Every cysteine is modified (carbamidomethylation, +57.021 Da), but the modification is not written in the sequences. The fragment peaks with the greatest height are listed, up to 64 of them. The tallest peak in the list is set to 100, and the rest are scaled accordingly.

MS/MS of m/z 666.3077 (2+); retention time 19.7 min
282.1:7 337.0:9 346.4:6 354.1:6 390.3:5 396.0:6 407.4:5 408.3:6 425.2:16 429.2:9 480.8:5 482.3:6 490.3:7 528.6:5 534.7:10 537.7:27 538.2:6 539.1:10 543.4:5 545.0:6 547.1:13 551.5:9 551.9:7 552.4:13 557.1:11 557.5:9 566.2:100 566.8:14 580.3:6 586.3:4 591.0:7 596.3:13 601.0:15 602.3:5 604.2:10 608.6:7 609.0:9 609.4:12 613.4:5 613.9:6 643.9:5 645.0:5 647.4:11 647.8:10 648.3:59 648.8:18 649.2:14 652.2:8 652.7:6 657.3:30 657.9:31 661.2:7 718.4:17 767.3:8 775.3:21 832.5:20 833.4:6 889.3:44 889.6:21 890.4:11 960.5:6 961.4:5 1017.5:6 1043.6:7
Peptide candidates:
  SLGGGAGGGGGGGGSGGGR (confidence 99%)
Modified residues: none
Molecular formula: C49H82N22O22
Theoretical neutral mass: 1330.5974 Da
Bonds covered: 12 of 18
Source protein: KH domain-containing protein At4g26480 (At4g26480, Q0WLR1)
Position in protein: 6-24
Taxon: Arabidopsis thaliana
Precursor neutral mass: 1330.601 Da
Specificity: one end was not made by the enzyme
Assigned peaks: y17^2+ = 566.2, y13 = 889.3, prec-H2O^2+ = 657.3, y16^2+ = 537.7, y11 = 775.3, y12 = 832.5, y10 = 718.4, b6-H2O = 425.2, b9-H2O = 596.3, y7 = 547.1, b8 = 557.1, y8 = 604.2, b8-H2O = 539.1, b12-H2O = 767.3, y9 = 661.2, y6 = 490.3, y12 isotope = 833.4, y14 = 960.5, b7-H2O = 482.3, y15 = 1017.5, b5-H2O = 354.1, y14^2+ = 480.8

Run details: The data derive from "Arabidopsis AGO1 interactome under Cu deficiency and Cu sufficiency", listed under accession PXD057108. This one is from Arabidopsis thaliana. Sample conditions: strain: Col-0; material: seedlings; time: 12 days growth; extract: Strep-Tactin affinity purification of TST-AGO1 complexes. Digestion enzyme: trypsin. Mass spectrometer Orbitrap Fusion, fragmentation CID. MS2 resolution: low (0.5 m/z tolerance).